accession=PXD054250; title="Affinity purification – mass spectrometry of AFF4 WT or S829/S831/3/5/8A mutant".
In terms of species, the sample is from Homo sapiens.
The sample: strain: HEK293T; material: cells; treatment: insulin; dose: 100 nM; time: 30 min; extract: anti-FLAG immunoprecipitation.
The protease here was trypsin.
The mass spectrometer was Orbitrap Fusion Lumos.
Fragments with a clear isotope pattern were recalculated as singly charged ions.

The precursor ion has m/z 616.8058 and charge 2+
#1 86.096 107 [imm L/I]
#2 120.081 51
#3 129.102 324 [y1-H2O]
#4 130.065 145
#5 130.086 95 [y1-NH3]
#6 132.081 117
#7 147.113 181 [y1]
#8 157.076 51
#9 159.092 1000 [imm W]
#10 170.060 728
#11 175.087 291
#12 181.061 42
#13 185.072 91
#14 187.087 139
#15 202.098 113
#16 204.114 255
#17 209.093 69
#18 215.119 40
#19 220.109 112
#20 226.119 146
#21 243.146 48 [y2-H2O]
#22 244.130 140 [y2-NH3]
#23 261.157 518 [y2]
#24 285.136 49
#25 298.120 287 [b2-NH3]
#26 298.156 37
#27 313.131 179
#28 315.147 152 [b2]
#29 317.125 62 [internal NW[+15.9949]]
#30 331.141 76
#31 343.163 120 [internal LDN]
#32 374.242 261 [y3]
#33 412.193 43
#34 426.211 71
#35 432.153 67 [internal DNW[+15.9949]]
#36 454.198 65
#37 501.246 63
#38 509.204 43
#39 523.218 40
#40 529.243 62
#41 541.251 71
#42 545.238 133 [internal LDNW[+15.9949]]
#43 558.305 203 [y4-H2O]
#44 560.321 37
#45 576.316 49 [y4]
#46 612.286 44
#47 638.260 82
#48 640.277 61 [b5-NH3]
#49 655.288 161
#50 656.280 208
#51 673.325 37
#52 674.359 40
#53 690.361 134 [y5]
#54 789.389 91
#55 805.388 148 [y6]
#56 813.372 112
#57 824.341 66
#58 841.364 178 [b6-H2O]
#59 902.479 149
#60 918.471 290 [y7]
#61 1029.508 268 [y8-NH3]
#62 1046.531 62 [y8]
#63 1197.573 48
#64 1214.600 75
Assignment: WQLDNW[+15.9949]LNK
Probability correct: 75%
Could also be: none of these 25%